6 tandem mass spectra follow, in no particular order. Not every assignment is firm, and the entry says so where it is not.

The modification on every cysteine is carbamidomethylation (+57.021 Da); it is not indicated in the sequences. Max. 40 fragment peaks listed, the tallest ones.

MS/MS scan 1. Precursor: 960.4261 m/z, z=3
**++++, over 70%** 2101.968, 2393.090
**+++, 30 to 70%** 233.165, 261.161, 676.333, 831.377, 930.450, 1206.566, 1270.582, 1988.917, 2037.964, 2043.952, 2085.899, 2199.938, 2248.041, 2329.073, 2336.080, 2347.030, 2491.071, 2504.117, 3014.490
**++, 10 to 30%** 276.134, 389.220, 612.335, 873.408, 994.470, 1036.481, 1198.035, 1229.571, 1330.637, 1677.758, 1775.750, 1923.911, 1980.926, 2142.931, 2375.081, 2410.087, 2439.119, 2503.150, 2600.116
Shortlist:
1) IFQGSFGGPTLYENPHYQS[+79.9663]PNM[+15.9949]HR[+6.0201]	90%
PTMs: phosphorylation on S19, oxidation on M22 and a heavy SILAC label on R24; Error: -2.3 ppm; Explained intensity: 50%; Organism: Homo sapiens; Observed mass: 2878.256 Da; Residues the ladder does not order: I1-F2, G4-S5, P9-S19, P20-R24
Fragment matches:
676.333,y5
2085.899,y16
2142.931,y17
2199.938,y18
2347.030,y19
2491.071,y21
261.161,b2
389.220,b3
612.335,y5-CH4SO
1036.481,y8-H3PO4
1270.582,y10-H3PO4
994.470,y16-H3PO4++
2101.968,y18-H3PO4
2336.080,y20-H3PO4
2393.090,y21-H3PO4
233.165,a2
276.134,internal FQ

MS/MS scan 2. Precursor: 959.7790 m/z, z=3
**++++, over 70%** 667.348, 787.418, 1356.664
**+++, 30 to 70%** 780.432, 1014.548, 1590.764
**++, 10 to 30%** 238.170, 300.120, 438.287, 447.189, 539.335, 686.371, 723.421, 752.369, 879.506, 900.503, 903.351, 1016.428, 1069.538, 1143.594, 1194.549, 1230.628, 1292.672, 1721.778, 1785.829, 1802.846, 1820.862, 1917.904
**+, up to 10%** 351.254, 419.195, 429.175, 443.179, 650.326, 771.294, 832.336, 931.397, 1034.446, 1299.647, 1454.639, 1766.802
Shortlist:
1) ITTLS[+79.9663]PMGSGAAPSEESSSQVLPSSSQR[+6.0201]	35%
2) ITT[+79.9663]LSPMGSGAAPSEESSSQVLPSSSQR[+6.0201]	5%
3) IT[+79.9663]TLSPMGSGAAPSEESSSQVLPSSSQR[+6.0201]	5%
The doubt is over which residue is modified.
Observed mass: 2876.315 Da
Fragment matches, taking the likeliest candidate:
667.348,y6
780.432,y7
879.506,y8
650.326,y6-NH3
1069.538,b12-H3PO4
443.179,internal PSEE

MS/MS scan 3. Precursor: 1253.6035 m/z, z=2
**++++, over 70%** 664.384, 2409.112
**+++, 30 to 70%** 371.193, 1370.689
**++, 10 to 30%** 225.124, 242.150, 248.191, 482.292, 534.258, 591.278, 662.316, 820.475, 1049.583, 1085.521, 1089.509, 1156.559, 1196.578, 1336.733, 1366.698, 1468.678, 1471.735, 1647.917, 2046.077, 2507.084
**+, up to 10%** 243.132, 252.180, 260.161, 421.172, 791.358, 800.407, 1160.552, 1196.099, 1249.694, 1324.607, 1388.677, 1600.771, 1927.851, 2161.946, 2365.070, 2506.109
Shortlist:
1) QFSPTMS[+79.9663]PTLSSITQGVPLDTSK[+4.0251]	65%
2) QFS[+79.9663]PTMSPTLSSITQGVPLDTSK[+4.0251]	15%
3) QFSPT[+79.9663]MSPTLSSITQGVPLDTSK[+4.0251]	10%
The doubt is over which residue is modified.
Organism: Homo sapiens; Observed mass: 2505.192 Da
Fragment matches, taking the likeliest candidate:
664.384,y6
820.475,y8
1049.583,y10
1249.694,y12
1336.733,y13
1647.917,y16
2046.077,y20-H3PO4

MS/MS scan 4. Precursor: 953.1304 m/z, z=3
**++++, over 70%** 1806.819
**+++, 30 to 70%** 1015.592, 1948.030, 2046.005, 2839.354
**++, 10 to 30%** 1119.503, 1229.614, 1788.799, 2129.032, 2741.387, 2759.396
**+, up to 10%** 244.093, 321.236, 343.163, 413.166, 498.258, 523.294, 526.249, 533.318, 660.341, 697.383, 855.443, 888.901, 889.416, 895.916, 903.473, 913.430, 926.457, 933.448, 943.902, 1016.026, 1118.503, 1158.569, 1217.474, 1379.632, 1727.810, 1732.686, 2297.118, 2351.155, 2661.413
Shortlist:
1) QDVVGK[+4.0251]T[+79.9663]PPSTTVGSHS[+79.9663]PPETPVLTR[+6.0201]	55%
Observed mass: 2856.369 Da
Fragment matches:
1015.592,y9
926.457,y17++
2046.005,y19
244.093,b2
343.163,b3
1948.030,y19-H3PO4
2129.032,y20-H3PO4

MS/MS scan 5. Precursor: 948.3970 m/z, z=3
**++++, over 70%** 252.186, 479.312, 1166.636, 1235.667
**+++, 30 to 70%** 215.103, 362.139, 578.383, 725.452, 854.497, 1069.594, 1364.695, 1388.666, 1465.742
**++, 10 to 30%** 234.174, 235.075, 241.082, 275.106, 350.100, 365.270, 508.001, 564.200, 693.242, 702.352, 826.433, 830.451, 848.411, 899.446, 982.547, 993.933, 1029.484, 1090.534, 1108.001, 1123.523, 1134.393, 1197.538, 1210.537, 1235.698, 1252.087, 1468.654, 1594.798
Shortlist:
1) DVM[+15.9949]SDETNNEETES[+79.9663]PSQEFVNITK[+4.0251]	98%
PTMs: oxidation on M3, phosphorylation on S14 and a SILAC label on K24; Error: +0.5 ppm; Explained intensity: 73%; Organism: Homo sapiens; Observed mass: 2842.169 Da; Residues the ladder does not order: D1-V2, S4-D5, T7-S14, T23-K24
Fragment matches:
252.186,y2
365.270,y3
479.312,y4
578.383,y5
725.452,y6
854.497,y7
982.547,y8
1069.594,y9
1166.636,y10
215.103,b2
362.139,b3
564.200,b5
693.242,b6
234.174,y2-H2O
1235.667,y11-H3PO4
1364.695,y12-H3PO4
1465.742,y13-H3PO4
1594.798,y14-H3PO4
1134.393,b10-NH3
235.075,internal M[+15.9949]S
350.100,internal M[+15.9949]SD

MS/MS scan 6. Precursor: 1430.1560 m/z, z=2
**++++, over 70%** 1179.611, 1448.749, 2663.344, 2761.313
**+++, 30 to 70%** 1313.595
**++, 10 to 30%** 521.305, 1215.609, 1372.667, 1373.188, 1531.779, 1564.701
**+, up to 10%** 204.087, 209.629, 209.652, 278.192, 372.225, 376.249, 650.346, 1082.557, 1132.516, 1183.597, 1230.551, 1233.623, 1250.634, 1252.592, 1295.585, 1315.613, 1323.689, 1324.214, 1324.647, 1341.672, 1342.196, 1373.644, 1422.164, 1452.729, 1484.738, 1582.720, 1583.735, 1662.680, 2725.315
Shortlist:
1) S[+79.9663]PLLSASHSGNVT[+79.9663]PTAPPYLQESSPR[+6.0201]	55%
Observed mass: 2858.297 Da
Fragment matches:
278.192,y2
1082.557,y9
1179.611,y10
1448.749,y13
1230.551,b12
1233.623,y11-NH3
1531.779,y14-H3PO4
1132.516,y21-H2O++
1313.595,b13-H3PO4
1582.720,b16-H3PO4
1662.680,b16-H2O
1583.735,b16-H3PO4 isotope

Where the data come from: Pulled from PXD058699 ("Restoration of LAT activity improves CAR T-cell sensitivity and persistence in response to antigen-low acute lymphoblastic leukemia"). Taxonomy: Homo sapiens. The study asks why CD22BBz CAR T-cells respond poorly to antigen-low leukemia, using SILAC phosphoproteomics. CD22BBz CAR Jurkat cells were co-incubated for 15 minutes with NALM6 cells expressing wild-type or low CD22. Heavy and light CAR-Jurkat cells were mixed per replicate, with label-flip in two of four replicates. SDS/TCEP lysis, SP3 digestion with Lys-C/trypsin, TiO2 then Fe-NTA phosphopeptide enrichment, high-pH C18 fractionation into 12 concatenated fractions; SILAC (light/medium/heavy) analysed on Q Exactive HF-X. Protease: trypsin. Measured on Q Exactive HF-X. Fragment peaks have been charge-reduced to 1+ wherever their charge could be determined.